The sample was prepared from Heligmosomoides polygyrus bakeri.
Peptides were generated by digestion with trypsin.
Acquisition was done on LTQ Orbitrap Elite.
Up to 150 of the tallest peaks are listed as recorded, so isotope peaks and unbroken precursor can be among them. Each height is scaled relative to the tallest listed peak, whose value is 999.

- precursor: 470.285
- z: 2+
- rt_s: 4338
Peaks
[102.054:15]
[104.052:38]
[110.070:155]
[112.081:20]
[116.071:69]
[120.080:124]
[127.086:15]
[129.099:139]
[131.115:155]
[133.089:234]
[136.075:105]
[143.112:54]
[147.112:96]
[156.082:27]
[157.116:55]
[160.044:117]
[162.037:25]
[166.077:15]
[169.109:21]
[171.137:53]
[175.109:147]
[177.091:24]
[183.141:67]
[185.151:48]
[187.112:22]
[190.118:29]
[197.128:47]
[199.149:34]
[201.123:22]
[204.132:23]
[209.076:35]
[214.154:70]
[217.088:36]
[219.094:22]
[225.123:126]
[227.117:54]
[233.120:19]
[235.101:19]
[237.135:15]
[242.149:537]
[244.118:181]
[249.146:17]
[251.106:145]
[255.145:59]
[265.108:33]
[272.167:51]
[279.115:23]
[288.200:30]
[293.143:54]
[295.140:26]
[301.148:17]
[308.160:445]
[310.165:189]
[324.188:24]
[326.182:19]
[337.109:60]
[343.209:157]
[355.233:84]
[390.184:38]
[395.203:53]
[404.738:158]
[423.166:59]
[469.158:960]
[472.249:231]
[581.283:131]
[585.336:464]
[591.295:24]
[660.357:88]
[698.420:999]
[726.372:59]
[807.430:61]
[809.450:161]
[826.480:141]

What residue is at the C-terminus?
The residue is arginine (R).

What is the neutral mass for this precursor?
938.555 Da [(m/z − 1.00728) × 2].

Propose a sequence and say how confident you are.
IQILEAPR (prob. 99%)

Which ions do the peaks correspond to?
698.420 (y6) | 242.149 (b2) | 585.336 (y5) | 472.249 (y4) | 809.450 (y7-NH3) | 404.738 (y7-H2O++) | 343.209 (y3) | 826.480 (y7) | 225.123 (b2-NH3) | 355.233 (b3) | 214.154 (a2) | 255.145 (y2-NH3) | 326.182 (y3-NH3) | 102.054 (E immonium)

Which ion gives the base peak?
m/z 698.420 represents y6, namely the last 6 residues (ILEAPR), charge 1+.

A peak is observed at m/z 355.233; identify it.
The m/z 355.233 peak is b3, meaning the first 3 residues (IQI), charge 1+.

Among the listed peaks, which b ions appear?
b2 and b3.